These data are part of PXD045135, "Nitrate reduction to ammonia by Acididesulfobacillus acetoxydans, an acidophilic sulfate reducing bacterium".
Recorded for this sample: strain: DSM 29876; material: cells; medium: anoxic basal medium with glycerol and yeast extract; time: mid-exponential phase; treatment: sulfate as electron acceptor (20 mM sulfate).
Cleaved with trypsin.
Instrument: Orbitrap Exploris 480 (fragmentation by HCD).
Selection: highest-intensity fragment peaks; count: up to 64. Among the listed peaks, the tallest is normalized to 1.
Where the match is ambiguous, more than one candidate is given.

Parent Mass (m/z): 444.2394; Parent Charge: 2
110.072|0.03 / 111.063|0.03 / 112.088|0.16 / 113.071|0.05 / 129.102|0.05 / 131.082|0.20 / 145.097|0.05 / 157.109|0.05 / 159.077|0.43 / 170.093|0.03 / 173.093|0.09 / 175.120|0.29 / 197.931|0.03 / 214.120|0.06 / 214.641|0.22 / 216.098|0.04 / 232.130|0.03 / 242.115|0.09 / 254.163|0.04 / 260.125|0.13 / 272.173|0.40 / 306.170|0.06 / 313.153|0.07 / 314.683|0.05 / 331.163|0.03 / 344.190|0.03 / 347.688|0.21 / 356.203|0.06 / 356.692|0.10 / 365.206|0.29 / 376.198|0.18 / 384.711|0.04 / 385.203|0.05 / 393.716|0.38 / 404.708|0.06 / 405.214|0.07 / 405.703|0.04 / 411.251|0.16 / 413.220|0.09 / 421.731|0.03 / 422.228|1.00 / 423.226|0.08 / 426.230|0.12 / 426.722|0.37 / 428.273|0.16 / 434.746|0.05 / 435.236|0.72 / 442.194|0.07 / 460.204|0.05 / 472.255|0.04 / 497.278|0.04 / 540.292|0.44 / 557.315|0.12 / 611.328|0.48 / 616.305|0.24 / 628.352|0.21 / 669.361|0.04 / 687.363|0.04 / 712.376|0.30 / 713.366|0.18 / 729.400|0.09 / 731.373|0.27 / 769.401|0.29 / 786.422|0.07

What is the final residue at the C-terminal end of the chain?
Arginine (R)

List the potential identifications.
TGTAERPR
Reliability: high
Runners-up: n/a

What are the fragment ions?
{"112.09": "imm. R-NH3", "131.08": "a2", "145.10": "internal TA-CO", "157.11": "y1-H2O", "159.08": "b2", "173.09": "internal TA", "175.12": "y1", "232.13": "a3", "242.12": "b3-H2O", "254.16": "y2-H2O", "260.13": "b3", "272.17": "y2", "306.17": "y5-NH3(2+)", "313.15": "b4-H2O", "314.68": "y5(2+)", "331.16": "b4", "356.20": "y6-H2O(2+)", "356.69": "y6-NH3(2+)", "365.21": "y6(2+)", "384.71": "y7-H2O(2+)", "385.20": "y7-NH3(2+)", "393.72": "y7(2+)", "411.25": "y3-NH3", "428.27": "y3", "435.24": "parent-H2O(2+)", "442.19": "b5-H2O", "460.20": "b5", "540.29": "y4-NH3", "557.32": "y4", "611.33": "y5-NH3", "616.31": "b6", "628.35": "y5", "712.38": "y6-NH3", "713.37": "b7", "729.40": "y6", "769.40": "y7-NH3", "786.42": "y7"}

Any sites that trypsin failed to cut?
None.

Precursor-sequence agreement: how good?
Referenced to the computed m/z of 444.2383, the error is +2.4 ppm.

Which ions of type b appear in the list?
b2, b3, b4, b5, b6 and b7.

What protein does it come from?
Large ribosomal subunit protein uL18 (rplR, A0A8S0XVA5), residues 23 to 30.